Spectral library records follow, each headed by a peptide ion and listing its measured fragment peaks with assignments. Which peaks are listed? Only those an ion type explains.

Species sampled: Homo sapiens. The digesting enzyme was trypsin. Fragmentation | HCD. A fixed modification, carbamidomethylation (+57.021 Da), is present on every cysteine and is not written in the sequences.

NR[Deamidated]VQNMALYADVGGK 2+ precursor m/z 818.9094
101.071; I=22 (immonium Q)
129.102; I=42 (y1-H2O+)
130.087; I=23 (y1-NH3+)
136.076; I=50 (immonium Y)
147.113; I=39 (y1+)
228.134; I=25 (internal-VQ)
254.125; I=33 (b2-H2O+)
255.109; I=99 (b2-NH3+)
261.156; I=58 (y3+)
272.136; I=100 (b2+)
354.178; I=53 (b3-NH3+)
360.224; I=43 (y4+)
371.204; I=35 (b3+)
475.253; I=31 (y5+)
546.290; I=52 (y6+)
709.352; I=70 (y7+)
809.911; I=21 (precursor-H2O++)
822.440; I=44 (y8+)
893.478; I=72 (y9+)
1024.514; I=31 (y10+)
1138.558; I=68 (y11+)
1249.589; I=46 (y12-NH3+)
1266.616; I=72 (y12+)
1365.684; I=63 (y13+)
Certainty: near certain